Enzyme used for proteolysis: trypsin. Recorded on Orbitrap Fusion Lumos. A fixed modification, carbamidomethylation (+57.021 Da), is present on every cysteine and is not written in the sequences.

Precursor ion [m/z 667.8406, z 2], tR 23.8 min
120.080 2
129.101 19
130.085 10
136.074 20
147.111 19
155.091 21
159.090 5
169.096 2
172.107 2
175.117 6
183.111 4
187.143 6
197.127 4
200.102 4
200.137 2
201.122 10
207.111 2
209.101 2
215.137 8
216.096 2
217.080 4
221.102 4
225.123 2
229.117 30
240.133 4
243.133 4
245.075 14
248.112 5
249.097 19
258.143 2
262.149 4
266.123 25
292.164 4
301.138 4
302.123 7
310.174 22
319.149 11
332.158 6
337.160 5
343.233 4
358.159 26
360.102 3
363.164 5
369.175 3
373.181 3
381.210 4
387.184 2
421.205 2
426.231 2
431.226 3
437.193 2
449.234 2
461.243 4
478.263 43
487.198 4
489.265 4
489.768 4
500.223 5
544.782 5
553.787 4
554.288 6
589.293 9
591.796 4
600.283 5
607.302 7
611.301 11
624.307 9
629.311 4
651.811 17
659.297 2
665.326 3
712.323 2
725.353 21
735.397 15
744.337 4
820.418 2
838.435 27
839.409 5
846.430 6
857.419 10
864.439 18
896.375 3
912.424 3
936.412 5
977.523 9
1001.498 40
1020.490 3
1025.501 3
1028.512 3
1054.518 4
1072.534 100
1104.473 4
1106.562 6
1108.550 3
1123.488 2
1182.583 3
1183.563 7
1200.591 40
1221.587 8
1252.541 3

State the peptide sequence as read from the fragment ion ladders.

The 2+ precursor at m/z 667.8406 corresponds to a neutral mass of 1333.667 Da.

y series, read from the C-terminus, beginning at water plus a proton (19.018):
y1 147.111: +128.093 = K
y2 310.174: +163.063 = Y
y3 381.210: +71.036 = A
y4 478.263: +97.053 = P
y5 607.302: +129.039 = E
y6 735.397: +128.095 = K
y7 864.439: +129.042 = E
y8 977.523: +113.084 = L/I
y9 1106.562: +129.039 = E
y10 1221.587: +115.025 = D
Subtracting the last y ion from MH+: 113.09 = L/I

b series, read from the N-terminus, beginning at a proton (1.007):
b2 229.117: +228.110 = a mass that would fit D + L/I, or E + V, or M + P
b3 358.159: +129.042 = E
b5 600.283: +242.124 = a mass that would fit E + L/I, or K + N
b7 857.419: +257.136 = a mass that would fit A + W, or E + K, or R + T
b9 1025.501: +168.082 = a mass that would fit A + P
Subtract the last b ion from the whole peptide (MH+, less water): 291.16 = a mass that would fit K + Y

This spectrum was matched to IDELEKEPAYK, which has a computed mass of 1333.677 Da. The ladders do not distinguish L from I.

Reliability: 0.99
Matched peaks: {"129.101": "y1-18", "130.085": "y1-17", "136.074": "Imm-Y", "147.111": "y1", "201.122": "a2", "229.117": "b2", "292.164": "y2-18", "310.174": "y2", "332.158": "internal-PAY", "358.159": "b3", "369.175": "internal-EKE-18", "381.210": "y3", "387.184": "internal-EKE", "426.231": "internal-KEPA", "478.263": "y4", "487.198": "internal-DELE", "489.265": "y8^2+", "489.768": "y8^2+ 13C", "544.782": "y9-18^2+", "553.787": "y9^2+", "554.288": "y9^2+ 13C", "589.293": "y5-18", "600.283": "b5", "607.302": "y5", "611.301": "y10^2+", "735.397": "y6", "839.409": "b7-18", "846.430": "y7-18", "857.419": "b7", "864.439": "y7", "977.523": "y8", "1025.501": "b9", "1106.562": "y9", "1221.587": "y10"}